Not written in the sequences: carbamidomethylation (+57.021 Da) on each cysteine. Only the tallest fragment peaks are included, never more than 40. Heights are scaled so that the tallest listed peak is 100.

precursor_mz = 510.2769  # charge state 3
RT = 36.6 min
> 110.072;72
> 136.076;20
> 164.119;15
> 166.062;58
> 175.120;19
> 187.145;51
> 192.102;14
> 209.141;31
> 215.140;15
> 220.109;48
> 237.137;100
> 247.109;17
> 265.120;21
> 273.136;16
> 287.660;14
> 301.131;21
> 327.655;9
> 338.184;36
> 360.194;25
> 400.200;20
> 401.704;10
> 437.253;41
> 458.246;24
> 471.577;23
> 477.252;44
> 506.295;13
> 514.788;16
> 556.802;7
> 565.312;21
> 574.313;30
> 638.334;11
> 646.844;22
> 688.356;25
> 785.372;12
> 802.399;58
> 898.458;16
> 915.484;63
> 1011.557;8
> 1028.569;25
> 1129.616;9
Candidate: VHYTILNNHVYR (prob. 0.99)
PTMs: none
Molecular formula: C70H105N21O18
Calculated monoisotopic mass: 1527.7946 Da
Precursor error: +9.3 ppm
Backbone bonds with an ion: 11 of 11
Protein: Protein O-glucosyltransferase 3 (POGLUT3, Q7Z4H8)
Assignments: y(1) +R = 175.120, y(2) +Y = 338.184, y(3) +V = 437.253, y(4) +H = 574.313, y(4)^2 = 287.660, y(5) +N = 688.356, y(6) +N = 802.399, y(6)^2 = 401.704, y(7) +L = 915.484, y(7)^2 = 458.246, y(8) +I = 1028.569, y(8)^2 = 514.788, y(9) +T = 1129.616, y(9)^2 = 565.312, y(10)^2 +Y = 646.844, y(11)^3 +H = 477.252, b(2) +VH = 237.137, b(3) +Y = 400.200, y(6)-NH3 = 785.372, y(7)-NH3 = 898.458, y(9)-NH3^2 = 556.802, y(10)-NH3^2 = 638.334, a(2) = 209.141, int(TI-CO) = 187.145, int(TI) = 215.140, int(YT-H2O) = 247.109, int(YT) = 265.120, int(HY-CO) = 273.136, int(HY) = 301.131, imm H = 110.072, imm Y = 136.076

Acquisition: This one is from Homo sapiens. The technique used to fragment the peptides was HCD.